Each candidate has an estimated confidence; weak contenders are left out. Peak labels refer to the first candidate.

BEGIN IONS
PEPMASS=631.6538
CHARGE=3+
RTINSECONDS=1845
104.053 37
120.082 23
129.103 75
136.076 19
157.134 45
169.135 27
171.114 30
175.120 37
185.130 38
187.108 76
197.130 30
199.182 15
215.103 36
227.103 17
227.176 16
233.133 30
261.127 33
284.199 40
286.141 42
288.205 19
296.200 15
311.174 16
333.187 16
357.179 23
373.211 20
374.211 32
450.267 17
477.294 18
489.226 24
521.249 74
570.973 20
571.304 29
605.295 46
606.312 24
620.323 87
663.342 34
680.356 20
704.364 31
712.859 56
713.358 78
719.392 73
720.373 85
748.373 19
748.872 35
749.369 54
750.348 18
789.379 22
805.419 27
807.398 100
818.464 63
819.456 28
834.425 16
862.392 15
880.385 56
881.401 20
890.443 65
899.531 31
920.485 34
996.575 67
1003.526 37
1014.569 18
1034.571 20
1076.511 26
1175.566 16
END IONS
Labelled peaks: 807.398 -> y9 | 720.373 -> y8 | 157.134 -> a2 | 185.130 -> b2 | 175.120 -> y1 | 104.053 -> M immonium | 663.342 -> y7 | 920.485 -> y10 | 606.312 -> y6 | 789.379 -> y9-H2O | 333.187 -> y3
What it could be:
#1 ALSENDMVLLSGGSSVGTR, 90%
PTMs: none
Formula: C77H133N23O30S
Monoisotopic mass: 1891.9309 Da
Mass error: +4.6 ppm
Explained intensity: 20%
Neutral mass: 1891.940 Da

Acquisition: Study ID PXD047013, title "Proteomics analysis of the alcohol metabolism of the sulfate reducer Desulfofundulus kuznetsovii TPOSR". The sample material stems from Desulfofundulus sp. TPOSR. Digestion enzyme: trypsin. Recorded with HCD fragmentation (instrument: Orbitrap Exploris 480).